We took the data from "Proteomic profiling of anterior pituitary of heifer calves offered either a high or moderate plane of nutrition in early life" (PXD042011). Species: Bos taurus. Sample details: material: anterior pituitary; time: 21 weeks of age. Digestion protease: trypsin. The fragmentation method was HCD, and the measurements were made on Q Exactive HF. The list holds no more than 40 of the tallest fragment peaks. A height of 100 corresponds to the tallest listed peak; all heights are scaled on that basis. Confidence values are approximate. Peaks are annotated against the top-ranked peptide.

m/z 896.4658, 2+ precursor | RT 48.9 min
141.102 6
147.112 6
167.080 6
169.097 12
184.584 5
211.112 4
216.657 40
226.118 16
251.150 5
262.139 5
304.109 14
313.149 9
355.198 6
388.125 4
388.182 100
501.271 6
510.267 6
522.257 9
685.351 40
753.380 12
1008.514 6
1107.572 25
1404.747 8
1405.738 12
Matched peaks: 141.102 -> internal PA-CO, 169.097 -> internal PA, 226.118 -> b2-H2O, 313.149 -> internal PAGS, 355.198 -> internal VPSA, 388.182 -> y5, 501.271 -> y6, 510.267 -> internal PQANV, 522.257 -> b5-H2O, 685.351 -> y8, 753.380 -> b7, 1008.514 -> b10, 1107.572 -> b11, 1404.747 -> b14
What it could be:
1) DKPQANVPSAVPSLPAGSG	highly likely
Formula: C77H126N22O27; Monoisotopic mass: 1790.9163 Da; Precursor error: +0.4 ppm; Intensity explained: 72%; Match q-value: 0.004; From protein: Craniofacial development protein 2 (CFDP2, A0AAA9T461); Location: 641-659; Neutral mass: 1790.917 Da; Termini: one end was not made by the enzyme; Order not shown by the fragments: D1-V7, P8-A10, P12-S13, P15-G19